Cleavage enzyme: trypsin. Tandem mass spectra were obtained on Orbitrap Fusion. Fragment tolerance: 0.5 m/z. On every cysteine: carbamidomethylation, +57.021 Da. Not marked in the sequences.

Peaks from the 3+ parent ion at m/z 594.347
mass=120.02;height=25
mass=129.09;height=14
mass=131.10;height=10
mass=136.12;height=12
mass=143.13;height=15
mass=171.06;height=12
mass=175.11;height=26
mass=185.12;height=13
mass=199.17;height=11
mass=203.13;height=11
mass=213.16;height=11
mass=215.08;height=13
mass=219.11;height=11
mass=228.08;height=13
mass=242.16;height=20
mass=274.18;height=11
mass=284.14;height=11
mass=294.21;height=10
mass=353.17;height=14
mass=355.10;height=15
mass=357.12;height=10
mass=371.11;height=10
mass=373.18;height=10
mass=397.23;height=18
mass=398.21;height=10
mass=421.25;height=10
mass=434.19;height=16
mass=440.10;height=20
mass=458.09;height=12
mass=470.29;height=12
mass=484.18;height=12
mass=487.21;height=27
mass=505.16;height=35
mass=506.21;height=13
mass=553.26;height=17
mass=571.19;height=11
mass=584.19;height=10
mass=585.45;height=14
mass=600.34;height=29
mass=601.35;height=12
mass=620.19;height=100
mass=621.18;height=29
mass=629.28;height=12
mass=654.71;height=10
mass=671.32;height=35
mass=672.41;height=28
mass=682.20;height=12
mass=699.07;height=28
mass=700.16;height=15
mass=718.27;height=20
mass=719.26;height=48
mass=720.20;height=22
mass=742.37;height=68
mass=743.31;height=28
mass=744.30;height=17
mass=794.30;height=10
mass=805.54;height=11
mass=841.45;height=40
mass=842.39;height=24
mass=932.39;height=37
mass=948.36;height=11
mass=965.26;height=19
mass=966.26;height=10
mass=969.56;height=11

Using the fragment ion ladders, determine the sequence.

Given a precursor m/z of 594.347 and a charge of 3+, the neutral mass equals 1780.019 Da.

Start at 19.018 (water plus a proton) and follow the y series from the C-terminus:
y1 175.11: +156.09 = R
y2 274.18: +99.07 = V
y3 373.18: +99.00 = V
y4 487.21: +114.03 = N
y5 600.34: +113.13 = L/I
y6 671.32: +70.98 = A
y7 742.37: +71.05 = A
y8 841.45: +99.08 = V
y9 969.56: +128.11 = K/Q
From the last y ion to the intact peptide (MH+): 811.47 = an unassigned stretch

b series, reading in from the N-terminus, initial value a proton (1.007):
b ion 458.09: +457.08 = an unassigned stretch
b ion 571.19: +113.10 = L/I

The complement of y 969.56 lies 241.28 from b 571.19: possibly K/Q + L/I

Sequence with mass gaps: [457.08]L[241.28](K/Q)VAALNVVR. Leu and Ile weigh the same, so both are written L.

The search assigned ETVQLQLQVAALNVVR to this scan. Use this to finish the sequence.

457.08 Da is ETVQ, whose residues add up to 457.217.
241.28 Da is QL, whose residues add up to 241.143.
The peptide's calculated mass is 1780.021 Da.

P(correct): 99%
Interpreted peaks: y(7) = 742.37; y(8) = 841.45; y(6) = 671.32; y(5) = 600.34; y(7) isotope = 743.31; y(4) = 487.21; y(1) = 175.11; y(8) isotope = 842.39; b(4)-18 = 440.10; b(5)-18 = 553.26; b(4) = 458.09; y(5) isotope = 601.35; y(9) = 969.56; a(2) = 203.13; b(5) = 571.19; y(2) = 274.18; y(8)^2 = 421.25; y(3) = 373.18